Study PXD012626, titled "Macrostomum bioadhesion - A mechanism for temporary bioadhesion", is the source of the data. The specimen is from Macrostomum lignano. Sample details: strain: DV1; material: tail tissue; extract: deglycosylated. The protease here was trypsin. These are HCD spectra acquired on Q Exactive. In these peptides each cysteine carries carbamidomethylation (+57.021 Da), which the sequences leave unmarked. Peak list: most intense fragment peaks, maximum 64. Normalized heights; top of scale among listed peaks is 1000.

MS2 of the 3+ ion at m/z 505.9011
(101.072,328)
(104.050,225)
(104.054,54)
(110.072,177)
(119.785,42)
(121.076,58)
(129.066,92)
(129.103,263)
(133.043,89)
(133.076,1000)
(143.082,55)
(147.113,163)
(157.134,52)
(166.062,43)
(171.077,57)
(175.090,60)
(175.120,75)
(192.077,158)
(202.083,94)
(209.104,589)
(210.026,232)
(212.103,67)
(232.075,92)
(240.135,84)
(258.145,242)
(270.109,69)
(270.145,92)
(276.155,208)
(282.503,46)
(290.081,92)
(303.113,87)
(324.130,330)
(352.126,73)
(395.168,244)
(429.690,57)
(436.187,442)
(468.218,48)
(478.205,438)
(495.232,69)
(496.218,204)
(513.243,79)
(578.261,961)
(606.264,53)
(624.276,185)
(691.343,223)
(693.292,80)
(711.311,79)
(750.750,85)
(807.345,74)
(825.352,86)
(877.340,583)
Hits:
1) AHDATQSNLAACEK [99%]
PTMs: only the fixed ones
Explained intensity: 63%
Neutral mass: 1514.681 Da
Identified fragments: Imm-Q at 101.07, Imm-H at 110.07, y_1-H2O+ at 129.10, Imm-C(cam) at 133.04, int(AA) at 143.08, y_1+ at 147.11, int(SN) at 202.08, b_2+ at 209.10, int(AC) at 232.08, y_2-H2O+ at 258.15, y_2+ at 276.16, int(CE) at 290.08, int(AAC) at 303.11, b_3+ at 324.13, b_4+ at 395.17, y_3+ at 436.19, a_5+ at 468.22, b_5-H2O+ at 478.21, b_5+ at 496.22, y_5+ at 578.26, b_6-H2O+ at 606.26, b_6+ at 624.28, y_6+ at 691.34, b_7-H2O+ at 693.29, b_7+ at 711.31, b_8-H2O+ at 807.35, b_8+ at 825.35